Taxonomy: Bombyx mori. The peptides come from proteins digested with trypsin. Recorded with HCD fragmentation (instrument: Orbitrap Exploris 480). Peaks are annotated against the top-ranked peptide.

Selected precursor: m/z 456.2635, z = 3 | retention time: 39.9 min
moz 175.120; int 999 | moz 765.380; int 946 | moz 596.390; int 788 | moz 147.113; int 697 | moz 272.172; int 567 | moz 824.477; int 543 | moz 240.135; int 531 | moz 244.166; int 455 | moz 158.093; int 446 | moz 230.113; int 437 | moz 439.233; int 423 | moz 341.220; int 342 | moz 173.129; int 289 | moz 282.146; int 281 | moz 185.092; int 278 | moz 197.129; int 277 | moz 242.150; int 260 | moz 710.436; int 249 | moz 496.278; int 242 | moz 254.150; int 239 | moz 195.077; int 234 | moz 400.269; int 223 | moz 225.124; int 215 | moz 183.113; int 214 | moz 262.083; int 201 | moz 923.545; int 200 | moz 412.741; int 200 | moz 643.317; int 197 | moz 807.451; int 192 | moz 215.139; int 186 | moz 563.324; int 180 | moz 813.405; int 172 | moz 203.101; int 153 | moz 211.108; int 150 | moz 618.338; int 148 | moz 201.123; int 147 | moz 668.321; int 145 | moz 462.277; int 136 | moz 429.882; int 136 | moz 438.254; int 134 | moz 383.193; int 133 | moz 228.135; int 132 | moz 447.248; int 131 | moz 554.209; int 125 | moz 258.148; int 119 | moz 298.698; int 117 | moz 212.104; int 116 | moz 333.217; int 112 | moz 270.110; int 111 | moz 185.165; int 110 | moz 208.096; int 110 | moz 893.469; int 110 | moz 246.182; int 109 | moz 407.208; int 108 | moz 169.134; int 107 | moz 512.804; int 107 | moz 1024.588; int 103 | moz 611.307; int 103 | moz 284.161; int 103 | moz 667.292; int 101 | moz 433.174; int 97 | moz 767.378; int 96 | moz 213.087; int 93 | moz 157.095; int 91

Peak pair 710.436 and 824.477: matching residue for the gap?
Peak-to-peak difference 114.041; matches asparagine (N), residue mass 114.043.

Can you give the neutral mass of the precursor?
1365.769 Da, from (m/z − 1.00728) × 3.

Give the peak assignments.
158.093 = y1-NH3, 175.120 = y1, 225.124 = b2-NH3, 242.150 = b2, 272.172 = y2, 298.698 = y5 2+, 400.269 = y3, 412.741 = y7 2+, 462.277 = y8 2+, 512.804 = y9 2+, 563.324 = y10 2+, 596.390 = y5, 710.436 = y6, 807.451 = y7-NH3, 824.477 = y7, 923.545 = y8, 1024.588 = y9

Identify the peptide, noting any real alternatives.
IQTTVNNPVKPR [0.99]
Another precursor seems to contribute: TQIEKPGDYSVK (3+, m/z 455.57): 147.113 = y1, 230.113 = b2, 246.182 = y2, 333.217 = y3, 496.278 = y4, 611.307 = y5, 765.380 = y7, 893.469 = y8